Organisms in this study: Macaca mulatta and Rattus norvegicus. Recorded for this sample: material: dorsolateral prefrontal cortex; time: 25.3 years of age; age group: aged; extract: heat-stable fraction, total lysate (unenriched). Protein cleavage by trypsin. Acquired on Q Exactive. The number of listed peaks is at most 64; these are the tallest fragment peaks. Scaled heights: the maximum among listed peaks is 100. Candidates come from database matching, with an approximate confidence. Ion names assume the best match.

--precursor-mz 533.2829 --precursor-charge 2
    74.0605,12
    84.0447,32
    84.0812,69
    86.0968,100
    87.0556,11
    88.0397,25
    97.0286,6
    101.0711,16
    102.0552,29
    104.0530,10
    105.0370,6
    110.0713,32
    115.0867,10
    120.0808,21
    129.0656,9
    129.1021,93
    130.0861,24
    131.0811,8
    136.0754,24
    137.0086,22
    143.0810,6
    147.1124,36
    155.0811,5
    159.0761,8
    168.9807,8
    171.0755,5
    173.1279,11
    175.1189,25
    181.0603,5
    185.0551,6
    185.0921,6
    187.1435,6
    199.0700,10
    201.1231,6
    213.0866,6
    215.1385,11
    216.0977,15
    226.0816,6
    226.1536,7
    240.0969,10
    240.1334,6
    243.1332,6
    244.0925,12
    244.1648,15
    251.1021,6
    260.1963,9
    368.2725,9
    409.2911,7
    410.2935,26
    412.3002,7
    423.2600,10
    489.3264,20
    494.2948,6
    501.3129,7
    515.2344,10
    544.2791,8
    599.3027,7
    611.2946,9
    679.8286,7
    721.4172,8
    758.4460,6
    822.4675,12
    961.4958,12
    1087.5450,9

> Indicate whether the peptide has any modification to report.
Modifications to report: none.

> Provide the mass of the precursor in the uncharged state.
Multiplying (m/z − 1.00728) by 2 gives a neutral mass of 1064.551 Da.

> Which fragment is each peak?
147.1124 = y1, 260.1963 = y2, 423.2600 = y3, 494.2948 = y4, 721.4172 = y6, 822.4675 = y7, 244.0925 = b2, 129.1021 = y1-H2O, 130.0861 = y1-NH3, 226.0816 = b2-H2O, 87.0556 = a1, 216.0977 = a2, 74.0605 = T immonium, 84.0447 = E-H2O immonium, 84.0812 = K-NH3 immonium, 86.0968 = L/I immonium, 102.0552 = E immonium, 136.0754 = Y immonium

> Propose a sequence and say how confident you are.
NETNLAYLK (99%)

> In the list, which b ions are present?
b2.

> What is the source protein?
Neuronal tyrosine-phosphorylated phosphoinositide-3-kinase adaptor 2 (NYAP2, A0A1D5QY88, Macaca mulatta), residues 51 to 59; the same sequence is also encoded elsewhere (other genes: 3).